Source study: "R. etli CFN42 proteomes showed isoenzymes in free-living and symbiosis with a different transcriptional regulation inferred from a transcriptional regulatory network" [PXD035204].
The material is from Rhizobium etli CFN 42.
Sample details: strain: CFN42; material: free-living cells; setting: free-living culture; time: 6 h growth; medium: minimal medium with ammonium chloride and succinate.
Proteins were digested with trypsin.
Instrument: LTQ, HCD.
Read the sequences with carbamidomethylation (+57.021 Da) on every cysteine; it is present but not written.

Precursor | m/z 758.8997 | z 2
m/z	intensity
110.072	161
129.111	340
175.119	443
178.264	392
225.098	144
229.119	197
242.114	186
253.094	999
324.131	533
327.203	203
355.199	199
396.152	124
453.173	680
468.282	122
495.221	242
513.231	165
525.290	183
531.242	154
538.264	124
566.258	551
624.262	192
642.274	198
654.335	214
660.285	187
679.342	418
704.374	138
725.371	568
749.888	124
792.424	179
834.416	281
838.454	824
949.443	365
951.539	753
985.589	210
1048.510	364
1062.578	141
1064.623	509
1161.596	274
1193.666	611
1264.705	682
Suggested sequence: DHAELLLAEVNHR
Confidence: 99%
Modifications: none
Molecular formula: C65H105N21O21
Monoisotopic mass: 1515.7794 Da
Measured neutral mass: 1515.785 Da
Peak identities: 110.07 is Imm-H; 175.12 is y1; 225.10 is a2; 229.12 is internal-EV; 253.09 is b2; 324.13 is b3; 453.17 is b4; 525.29 is y4; 538.26 is a5; 566.26 is b5; 654.34 is y5; 679.34 is b6; 725.37 is y6; 749.89 is precursor-H2O^2; 792.42 is b7; 838.45 is y7; 951.54 is y8; 1064.62 is y9; 1193.67 is y10; 1264.71 is y11